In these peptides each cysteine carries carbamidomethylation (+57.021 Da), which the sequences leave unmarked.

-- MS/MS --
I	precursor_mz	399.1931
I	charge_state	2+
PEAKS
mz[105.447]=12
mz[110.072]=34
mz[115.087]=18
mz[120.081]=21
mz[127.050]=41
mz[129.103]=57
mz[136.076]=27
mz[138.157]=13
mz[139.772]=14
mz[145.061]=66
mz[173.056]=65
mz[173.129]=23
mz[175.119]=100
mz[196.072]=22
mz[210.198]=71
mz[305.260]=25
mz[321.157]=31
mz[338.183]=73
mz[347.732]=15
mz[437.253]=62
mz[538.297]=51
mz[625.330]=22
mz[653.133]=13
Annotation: 175.119: y1 | 338.183: y2 | 437.253: y3 | 538.297: y4 | 625.330: y5 | 173.056: b2 | 321.157: y2-NH3 | 145.061: a2 | 136.076: immonium Y
Suggested sequence: DGSTVYR 99%
PTMs: none
Calculated monoisotopic mass: 796.3715 Da
Error: +0.1 ppm
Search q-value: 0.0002
Residues whose order the peaks leave open: D1-G2

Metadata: Sample source (organism): Cupriavidus necator H16. Sample details: strain: Re2058/pCB113 (derived from H16); material: promoter pull-down eluate from crude protein extract; medium: mineral salts medium with canola oil and urea; treatment: promoter DNA pull-down. Peptides were produced with trypsin as the protease. Instrument: Q Exactive HF. Fragment peaks have been charge-reduced to 1+ wherever their charge could be determined.